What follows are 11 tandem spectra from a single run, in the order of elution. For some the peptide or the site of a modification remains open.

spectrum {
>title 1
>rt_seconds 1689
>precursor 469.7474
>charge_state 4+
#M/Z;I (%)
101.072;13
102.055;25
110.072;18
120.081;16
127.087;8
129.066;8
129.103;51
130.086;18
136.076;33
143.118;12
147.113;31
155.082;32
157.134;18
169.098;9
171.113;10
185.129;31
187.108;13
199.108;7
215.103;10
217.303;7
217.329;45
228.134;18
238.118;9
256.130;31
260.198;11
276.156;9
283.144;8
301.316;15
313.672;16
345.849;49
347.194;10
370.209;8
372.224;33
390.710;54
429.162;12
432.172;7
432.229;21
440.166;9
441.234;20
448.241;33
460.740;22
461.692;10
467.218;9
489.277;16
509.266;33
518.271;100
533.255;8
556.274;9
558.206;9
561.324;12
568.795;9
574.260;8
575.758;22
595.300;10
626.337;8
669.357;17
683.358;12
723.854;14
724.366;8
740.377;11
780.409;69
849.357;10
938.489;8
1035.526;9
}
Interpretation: IAVQGAEATPGTPGHARKD [secure, 99%]
Modifications: none
Bonds covered: 10 of 18
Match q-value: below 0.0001
Peak assignments: 489.277 [y4], 626.337 [y5], 313.672 [y5^2], 683.358 [y6], 780.409 [y7], 390.710 [y7^2], 441.234 [y8^2], 1035.526 [y10], 518.271 [y10^2], 345.849 [y10^3], 568.795 [y11^2], 185.129 [b2], 669.357 [b7], 938.489 [b10], 432.229 [y8-H2O^2], 460.740 [y9-H2O^2], 509.266 [y10-H2O^2], 723.854 [y15-H2O^2], 157.134 [a2], 127.087 [int PG-CO], 129.066 [int GA], 143.118 [int AV-CO], 155.082 [int PG], 171.113 [int AV], 199.108 [int TP], 228.134 [int VQ], 238.118 [int TPG-H2O], 256.130 [int TPG], 101.072 [imm Q], 102.055 [imm E], 110.072 [imm H]

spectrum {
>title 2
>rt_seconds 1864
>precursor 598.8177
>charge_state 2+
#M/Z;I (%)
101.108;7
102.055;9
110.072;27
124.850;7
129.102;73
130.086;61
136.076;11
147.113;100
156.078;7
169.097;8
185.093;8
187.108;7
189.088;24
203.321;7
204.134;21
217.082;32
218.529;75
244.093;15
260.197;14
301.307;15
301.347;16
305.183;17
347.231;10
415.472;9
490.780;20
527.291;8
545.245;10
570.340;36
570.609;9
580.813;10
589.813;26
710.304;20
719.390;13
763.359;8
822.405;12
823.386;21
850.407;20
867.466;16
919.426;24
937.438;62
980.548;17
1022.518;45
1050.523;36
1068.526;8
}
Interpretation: SELNRYSSLK [secure, 99%]
Modifications: none
Bonds covered: 5 of 9
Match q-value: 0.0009
Peak assignments: 147.113 [y1], 260.197 [y2], 347.231 [y3], 867.466 [y7], 980.548 [y8], 490.780 [y8^2], 217.082 [b2], 850.407 [b7], 937.438 [b8], 1050.523 [b9], 129.102 [y1-H2O], 130.086 [y1-NH3], 919.426 [b8-H2O], 189.088 [a2], 589.813 [parent-H2O^2], 101.108 [imm K], 102.055 [imm E], 136.076 [imm Y]
Likely co-fragmented peptide: GDAMIM(ox)EETGK, charge 2, m/z 599.26; its peaks: 204.134 [y2], 244.093 [b3], 305.183 [y3], 710.304 [y6], 823.386 [y7]

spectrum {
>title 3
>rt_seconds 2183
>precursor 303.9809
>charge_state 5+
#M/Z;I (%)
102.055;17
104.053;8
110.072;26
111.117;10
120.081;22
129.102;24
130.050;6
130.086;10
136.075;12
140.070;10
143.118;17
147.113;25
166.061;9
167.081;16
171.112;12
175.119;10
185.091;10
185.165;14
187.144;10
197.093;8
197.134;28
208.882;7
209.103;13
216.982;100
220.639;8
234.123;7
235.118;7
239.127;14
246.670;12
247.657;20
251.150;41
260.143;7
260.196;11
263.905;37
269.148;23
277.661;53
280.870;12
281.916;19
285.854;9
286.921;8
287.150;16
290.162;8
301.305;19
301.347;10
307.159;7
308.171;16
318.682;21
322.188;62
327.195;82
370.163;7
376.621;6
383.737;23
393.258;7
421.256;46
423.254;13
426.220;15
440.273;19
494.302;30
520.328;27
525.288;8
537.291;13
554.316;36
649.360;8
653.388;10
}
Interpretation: LHAVVETLVNHRK [secure, 99%]
Modifications: none
Bonds covered: 10 of 12
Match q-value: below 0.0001
Peak assignments: 147.113 [y1], 440.273 [y3], 220.639 [y3^2], 554.316 [y4], 277.661 [y4^2], 653.388 [y5], 327.195 [y5^2], 383.737 [y6^2], 251.150 [b2], 322.188 [b3], 421.256 [b4], 520.328 [b5], 649.360 [b6], 129.102 [y1-H2O], 130.086 [y1-NH3], 537.291 [y4-NH3], 269.148 [y4-NH3^2], 318.682 [y5-NH3^2], 393.258 [a4], 143.118 [int AV-CO], 171.112 [int AV], 209.103 [int HA], 308.171 [int HAV], 102.055 [imm E], 110.072 [imm H]

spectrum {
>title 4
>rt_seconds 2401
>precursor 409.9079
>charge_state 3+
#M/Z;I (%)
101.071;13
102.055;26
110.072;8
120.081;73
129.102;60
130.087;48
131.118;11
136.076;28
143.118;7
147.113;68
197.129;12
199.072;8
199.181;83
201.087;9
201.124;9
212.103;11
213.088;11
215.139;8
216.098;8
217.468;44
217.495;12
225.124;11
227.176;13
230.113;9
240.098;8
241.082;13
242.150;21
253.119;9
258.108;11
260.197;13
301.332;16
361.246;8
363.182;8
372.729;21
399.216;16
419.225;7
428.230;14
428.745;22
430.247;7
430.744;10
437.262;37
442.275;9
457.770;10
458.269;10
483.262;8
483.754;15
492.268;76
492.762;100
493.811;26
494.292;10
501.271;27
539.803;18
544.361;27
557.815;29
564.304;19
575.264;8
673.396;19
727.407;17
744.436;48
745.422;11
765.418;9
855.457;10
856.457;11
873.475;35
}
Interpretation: LLQEAEQRLK [secure, 99%]
Modifications: none
Bonds covered: 8 of 9
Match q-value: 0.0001
Peak assignments: 147.113 [y1], 260.197 [y2], 544.361 [y4], 673.396 [y5], 744.436 [y6], 873.475 [y7], 501.271 [y8^2], 557.815 [y9^2], 227.176 [b2], 129.102 [y1-H2O], 130.087 [y1-NH3], 727.407 [y6-NH3], 855.457 [y7-H2O], 856.457 [y7-NH3], 492.268 [y8-H2O^2], 492.762 [y8-NH3^2], 199.181 [a2], 201.087 [int EA], 230.113 [int QE-CO], 240.098 [int QE-H2O], 242.150 [int LQ], 258.108 [int QE], 101.071 [imm Q], 102.055 [imm E]

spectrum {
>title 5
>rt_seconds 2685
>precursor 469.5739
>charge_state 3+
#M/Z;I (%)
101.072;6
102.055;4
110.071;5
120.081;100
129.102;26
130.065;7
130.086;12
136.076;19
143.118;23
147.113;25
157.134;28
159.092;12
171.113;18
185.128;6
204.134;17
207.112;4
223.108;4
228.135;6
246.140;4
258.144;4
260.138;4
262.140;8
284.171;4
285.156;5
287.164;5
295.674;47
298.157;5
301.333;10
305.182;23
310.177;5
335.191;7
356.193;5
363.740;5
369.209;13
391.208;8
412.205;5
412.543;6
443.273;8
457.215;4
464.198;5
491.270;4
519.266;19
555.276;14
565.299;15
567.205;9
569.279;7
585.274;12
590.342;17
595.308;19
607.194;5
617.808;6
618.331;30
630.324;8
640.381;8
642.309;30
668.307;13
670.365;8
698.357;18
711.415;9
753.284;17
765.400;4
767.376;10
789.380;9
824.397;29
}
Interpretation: FSRQVFSSYTGK [secure, 99%]
Modifications: none
Bonds covered: 9 of 11
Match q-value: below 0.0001
Peak assignments: 147.113 [y1], 204.134 [y2], 305.182 [y3], 555.276 [y5], 642.309 [y6], 789.380 [y7], 630.324 [y11^2], 391.208 [b3], 519.266 [b4], 260.138 [b4^2], 618.331 [b5], 765.400 [b6], 129.102 [y1-H2O], 130.086 [y1-NH3], 207.112 [a2], 491.270 [a4], 590.342 [a5], 101.072 [imm Q], 120.081 [imm F], 136.076 [imm Y]

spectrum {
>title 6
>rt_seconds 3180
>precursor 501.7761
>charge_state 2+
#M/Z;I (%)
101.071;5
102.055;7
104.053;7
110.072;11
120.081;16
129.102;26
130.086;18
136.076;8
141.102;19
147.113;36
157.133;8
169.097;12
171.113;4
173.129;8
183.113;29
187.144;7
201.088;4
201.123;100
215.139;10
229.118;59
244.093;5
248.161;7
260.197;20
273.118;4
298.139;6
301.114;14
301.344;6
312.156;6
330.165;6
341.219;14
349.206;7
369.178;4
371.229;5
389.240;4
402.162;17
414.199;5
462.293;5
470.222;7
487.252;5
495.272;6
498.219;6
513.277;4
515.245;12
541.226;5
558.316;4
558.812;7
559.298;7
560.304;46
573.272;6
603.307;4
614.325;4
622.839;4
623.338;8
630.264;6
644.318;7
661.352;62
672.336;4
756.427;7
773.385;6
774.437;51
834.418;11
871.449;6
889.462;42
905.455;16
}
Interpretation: LDLTGNEIK [secure, 99%]
Modifications: none
Bonds covered: 7 of 8
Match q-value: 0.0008
Peak assignments: 147.113 [y1], 260.197 [y2], 389.240 [y3], 560.304 [y5], 661.352 [y6], 774.437 [y7], 889.462 [y8], 229.118 [b2], 129.102 [y1-H2O], 130.086 [y1-NH3], 371.229 [y3-H2O], 756.427 [y7-H2O], 871.449 [y8-H2O], 201.123 [a2], 187.144 [int LT-CO], 215.139 [int LT], 244.093 [int NE], 273.118 [int TGN], 301.114 [int GNE], 312.156 [int DLT-H2O], 330.165 [int DLT], 402.162 [int TGNE], 414.199 [int GNEI], 102.055 [imm E]

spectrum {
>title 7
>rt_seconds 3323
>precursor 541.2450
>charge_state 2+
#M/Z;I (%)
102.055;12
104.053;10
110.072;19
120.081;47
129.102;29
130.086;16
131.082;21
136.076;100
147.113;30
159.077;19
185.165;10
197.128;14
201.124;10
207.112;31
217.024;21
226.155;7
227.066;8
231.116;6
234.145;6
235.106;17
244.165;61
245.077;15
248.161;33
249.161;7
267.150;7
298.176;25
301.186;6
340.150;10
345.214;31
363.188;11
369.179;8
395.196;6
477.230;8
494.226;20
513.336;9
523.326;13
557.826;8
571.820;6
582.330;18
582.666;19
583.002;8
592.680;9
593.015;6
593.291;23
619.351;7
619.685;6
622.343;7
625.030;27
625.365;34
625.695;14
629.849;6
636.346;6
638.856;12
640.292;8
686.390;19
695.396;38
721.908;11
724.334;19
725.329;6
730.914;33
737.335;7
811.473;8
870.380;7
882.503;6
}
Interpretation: EDIMVMDTK [probable, 90%]
Modifications: none
Bonds covered: 7 of 8
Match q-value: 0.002
Peak assignments: 147.113 [y1], 248.161 [y2], 363.188 [y3], 494.226 [y4], 593.291 [y5], 724.334 [y6], 245.077 [b2], 129.102 [y1-H2O], 130.086 [y1-NH3], 227.066 [b2-H2O], 340.150 [b3-H2O], 102.055 [a1], 104.053 [imm M]

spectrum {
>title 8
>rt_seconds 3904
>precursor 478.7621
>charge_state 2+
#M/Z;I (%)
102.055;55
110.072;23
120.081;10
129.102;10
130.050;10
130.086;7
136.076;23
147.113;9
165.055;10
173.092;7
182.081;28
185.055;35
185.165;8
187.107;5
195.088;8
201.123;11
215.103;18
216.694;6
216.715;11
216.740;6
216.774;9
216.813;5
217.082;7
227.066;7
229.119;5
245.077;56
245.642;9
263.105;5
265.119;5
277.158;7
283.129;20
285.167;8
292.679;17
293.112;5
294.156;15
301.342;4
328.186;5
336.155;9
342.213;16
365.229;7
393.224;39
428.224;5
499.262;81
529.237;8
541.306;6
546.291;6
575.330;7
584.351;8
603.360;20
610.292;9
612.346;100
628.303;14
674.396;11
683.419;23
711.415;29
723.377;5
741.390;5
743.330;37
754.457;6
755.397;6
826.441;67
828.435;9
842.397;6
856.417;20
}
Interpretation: KHTNSLEK [uncertain, 50%]
Peak assignments: 147.113 [y1], 828.435 [y7], 129.102 [y1-H2O], 130.086 [y1-NH3], 102.055 [imm E], 110.072 [imm H]

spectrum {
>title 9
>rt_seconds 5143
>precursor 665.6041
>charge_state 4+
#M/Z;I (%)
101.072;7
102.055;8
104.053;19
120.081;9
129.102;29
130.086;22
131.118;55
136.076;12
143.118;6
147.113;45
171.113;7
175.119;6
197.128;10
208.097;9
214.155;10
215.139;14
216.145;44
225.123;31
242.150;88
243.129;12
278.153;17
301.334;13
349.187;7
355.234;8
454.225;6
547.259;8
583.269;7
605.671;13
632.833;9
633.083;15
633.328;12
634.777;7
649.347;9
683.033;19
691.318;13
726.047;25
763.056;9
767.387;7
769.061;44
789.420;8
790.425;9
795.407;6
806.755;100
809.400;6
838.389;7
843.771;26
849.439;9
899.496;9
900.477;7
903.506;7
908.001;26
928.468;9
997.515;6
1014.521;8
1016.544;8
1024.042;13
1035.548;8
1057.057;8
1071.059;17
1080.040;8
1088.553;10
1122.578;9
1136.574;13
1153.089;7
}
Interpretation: LQLEETMPSPYGRRIVPEITAMK [secure, 99%]
Modifications: none
Bonds covered: 11 of 22
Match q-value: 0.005
Peak assignments: 147.113 [y1], 278.153 [y2], 349.187 [y3], 789.420 [y7], 908.001 [y16^2], 605.671 [y16^3], 649.347 [y17^3], 1024.042 [y18^2], 683.033 [y18^3], 726.047 [y19^3], 1153.089 [y20^2], 769.061 [y20^3], 806.755 [y21^3], 849.439 [y22^3], 242.150 [b2], 355.234 [b3], 129.102 [y1-H2O], 130.086 [y1-NH3], 899.496 [y16-NH3^2], 225.123 [b2-NH3], 214.155 [a2], 197.128 [int VP], 215.139 [int IT], 101.072 [imm Q], 102.055 [imm E], 104.053 [imm M], 136.076 [imm Y]

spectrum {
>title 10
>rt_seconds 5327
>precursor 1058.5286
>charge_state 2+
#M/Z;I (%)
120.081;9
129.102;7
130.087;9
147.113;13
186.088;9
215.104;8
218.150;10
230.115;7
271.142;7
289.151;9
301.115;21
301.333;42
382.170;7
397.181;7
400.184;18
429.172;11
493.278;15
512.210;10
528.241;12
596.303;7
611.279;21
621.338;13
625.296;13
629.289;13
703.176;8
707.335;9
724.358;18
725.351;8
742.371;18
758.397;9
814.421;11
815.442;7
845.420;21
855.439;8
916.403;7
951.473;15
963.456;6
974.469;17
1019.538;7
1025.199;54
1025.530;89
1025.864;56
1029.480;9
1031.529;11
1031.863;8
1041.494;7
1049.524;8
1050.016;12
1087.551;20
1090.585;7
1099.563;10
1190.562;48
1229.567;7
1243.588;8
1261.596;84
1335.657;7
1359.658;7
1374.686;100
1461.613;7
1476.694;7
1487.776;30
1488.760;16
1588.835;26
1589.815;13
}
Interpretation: VDGQQTIIACIESHQFQAK [secure, 99%]
Modifications: none
Bonds covered: 15 of 18
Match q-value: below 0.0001
Peak assignments: 147.113 [y1], 218.150 [y2], 493.278 [y4], 621.338 [y5], 758.397 [y6], 845.420 [y7], 974.469 [y8], 1087.551 [y9], 1190.562 [y10], 1261.596 [y11], 1374.686 [y12], 1487.776 [y13], 1588.835 [y14], 951.473 [y17^2], 215.104 [b2], 400.184 [b4], 528.241 [b5], 629.289 [b6], 742.371 [b7], 129.102 [y1-H2O], 130.087 [y1-NH3], 1243.588 [y11-H2O], 382.170 [b4-H2O], 611.279 [b6-H2O], 724.358 [b7-H2O], 725.351 [b7-NH3], 1049.524 [parent-H2O^2], 1050.016 [parent-NH3^2], 186.088 [int GQ], 230.115 [int QT], 301.115 [int DGQ], 429.172 [int DGQQ], 120.081 [imm F]

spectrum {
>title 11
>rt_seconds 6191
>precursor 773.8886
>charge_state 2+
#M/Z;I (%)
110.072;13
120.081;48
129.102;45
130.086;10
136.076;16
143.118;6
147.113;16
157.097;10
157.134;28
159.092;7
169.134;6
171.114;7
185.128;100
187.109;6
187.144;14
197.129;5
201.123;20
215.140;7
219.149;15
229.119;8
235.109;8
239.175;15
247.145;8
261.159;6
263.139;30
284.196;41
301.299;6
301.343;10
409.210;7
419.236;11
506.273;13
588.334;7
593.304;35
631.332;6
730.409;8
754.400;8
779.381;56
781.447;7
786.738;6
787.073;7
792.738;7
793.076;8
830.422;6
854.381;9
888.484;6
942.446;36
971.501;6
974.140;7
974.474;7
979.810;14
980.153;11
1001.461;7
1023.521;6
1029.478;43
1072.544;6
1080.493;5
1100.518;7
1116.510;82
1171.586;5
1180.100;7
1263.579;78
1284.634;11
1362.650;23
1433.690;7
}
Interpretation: IAVFSSYWSSRPF [secure, 99%]
Modifications: none
Bonds covered: 11 of 12
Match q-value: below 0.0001
Peak assignments: 263.139 [y2], 419.236 [y3], 506.273 [y4], 593.304 [y5], 779.381 [y6], 942.446 [y7], 1029.478 [y8], 1116.510 [y9], 1263.579 [y10], 1362.650 [y11], 1433.690 [y12], 185.128 [b2], 284.196 [b3], 1284.634 [b11], 157.134 [a2], 143.118 [int AV-CO], 171.114 [int AV], 219.149 [int VF-CO], 235.109 [int FS], 247.145 [int VF], 120.081 [imm F], 136.076 [imm Y], 159.092 [imm W]

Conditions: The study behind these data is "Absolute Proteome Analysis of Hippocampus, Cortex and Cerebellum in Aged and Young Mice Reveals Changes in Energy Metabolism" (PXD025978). In terms of species, the sample is from Mus musculus. The sample: strain: C57BL/10J; extract: SDS lysate, MED FASP LysC and trypsin digest. The proteins had been digested by trypsin. Measured on Q Exactive HF (HCD).